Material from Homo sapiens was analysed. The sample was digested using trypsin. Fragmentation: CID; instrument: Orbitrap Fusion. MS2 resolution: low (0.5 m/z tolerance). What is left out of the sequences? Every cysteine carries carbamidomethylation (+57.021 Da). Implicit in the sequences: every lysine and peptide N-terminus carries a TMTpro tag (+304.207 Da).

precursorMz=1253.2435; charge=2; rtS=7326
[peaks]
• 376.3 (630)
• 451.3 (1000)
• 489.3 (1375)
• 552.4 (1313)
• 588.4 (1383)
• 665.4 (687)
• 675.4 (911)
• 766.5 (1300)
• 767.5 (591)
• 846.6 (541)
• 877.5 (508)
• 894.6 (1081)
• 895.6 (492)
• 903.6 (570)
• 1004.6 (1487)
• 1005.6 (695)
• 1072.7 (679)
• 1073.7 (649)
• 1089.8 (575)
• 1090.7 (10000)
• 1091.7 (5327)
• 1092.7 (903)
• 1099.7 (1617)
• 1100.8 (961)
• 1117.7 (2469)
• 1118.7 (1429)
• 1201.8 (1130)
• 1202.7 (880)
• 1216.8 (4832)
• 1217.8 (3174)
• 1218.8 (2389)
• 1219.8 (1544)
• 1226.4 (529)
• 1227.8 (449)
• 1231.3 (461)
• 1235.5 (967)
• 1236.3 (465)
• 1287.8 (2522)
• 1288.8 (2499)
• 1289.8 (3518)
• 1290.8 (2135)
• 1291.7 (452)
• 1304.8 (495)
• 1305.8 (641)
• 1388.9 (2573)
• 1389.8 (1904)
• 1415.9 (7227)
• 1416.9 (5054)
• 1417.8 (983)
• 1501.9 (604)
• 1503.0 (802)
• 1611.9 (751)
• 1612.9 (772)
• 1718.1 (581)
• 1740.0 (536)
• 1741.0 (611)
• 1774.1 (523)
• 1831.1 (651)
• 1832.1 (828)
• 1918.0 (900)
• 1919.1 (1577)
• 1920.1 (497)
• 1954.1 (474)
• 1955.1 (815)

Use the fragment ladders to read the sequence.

With a charge of 2+, the precursor at m/z 1253.2435 amounts to 2504.472 Da as a neutral molecule.

y ions: C-terminus first, starting mass water plus a proton (19.018):
y1 451.3: +432.3 = K(+304.21)
y2 552.4: +101.1 = T
y3 665.4: +113.0 = L/I
y4 766.5: +101.1 = T
y5 894.6: +128.1 = Q
y7 1090.7: +196.1 = a gap that fits P + V (order open)
y8 1218.8: +128.1 = Q
y9 1289.8: +71.0 = A
y10 1388.9: +99.1 = V
y11 1501.9: +113.0 = L/I
y? 1774.1: +272.2 = a gap, left open
y? 1831.1: +57.0 = G
y? 1918.0: +86.9 = S
Gap between the last y ion and the whole peptide (MH+): 587.5 = a gap that fits P + W, after taking off the terminal +304.21 (order open)

b ions: N-terminus first, starting mass one proton (1.007):
b1 376.3: +375.3 = A with the terminal +304.21
b2 489.3: +113.0 = L/I
b3 588.4: +99.1 = V
b4 675.4: +87.0 = S
b? 846.6: +171.2 = a gap that fits G + N (order open)
b? 903.6: +57.0 = G
b? 1004.6: +101.0 = T
b? 1117.7: +113.1 = L/I
b? 1216.8: +99.1 = V
b? 1287.8: +71.0 = A
b? 1415.9: +128.1 = Q
b? 1611.9: +196.0 = a gap that fits P + V (order open)
b? 1740.0: +128.1 = Q
b? 1954.1: +214.1 = a gap that fits D + V, or L/I + T (order open)
Interval from the last b ion to the full peptide (MH+ less H2O): 533.4 = a gap that fits K(+304.21) + T (order open)

The complement of y 1774.1 lies 114.2 from b 846.6: a mass that would fit N, or G + G

Reading, N- to C-terminus: ALVSG{114.2}GTLVAQ{196.0}QTLTK (unresolved stretches are given as masses). Each L may be isoleucine.

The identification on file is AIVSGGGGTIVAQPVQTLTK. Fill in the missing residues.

Gap 114.2 -> GG (114.043)
Gap 196.0 -> PV (196.121)
Calculated mass 2504.482 Da; observed 2504.472 Da.

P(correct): 0.99
Marked peaks: 1090.7: y7, 1415.9: b13, 1091.7: y7+i, 1416.9: b13+i, 1216.8: b11, 1289.8: y9, 1217.8: b11+i, 1388.9: y10, 1287.8: b12, 1288.8: b12+i, 1117.7: b10, 1218.8: y8, 1290.8: y9+i, 1389.8: y10+i, 1099.7: b10-18, 1219.8: y8+i, 1004.6: b9, 1118.7: b10+i, 588.4: b3, 489.3: b2, 552.4: y2, 766.5: y4, 1201.8: y8-17, 894.6: y5, 451.3: y1, 1100.8: b10-18+i, 675.4: b4, 1918.0: y17, 1202.7: y8-17+i, 1832.1: y16+i, 1612.9: b15+i, 1611.9: b15, 1005.6: b9+i, 665.4: y3, 1072.7: y7-18, 1831.1: y16, 376.3: b1, 1741.0: b16+i, 1501.9: y11, 767.5: y4+i, 903.6: b8, 846.6: b7, 1740.0: b16, 1774.1: y15, 877.5: y5-17, 895.6: y5+i, 1954.1: b18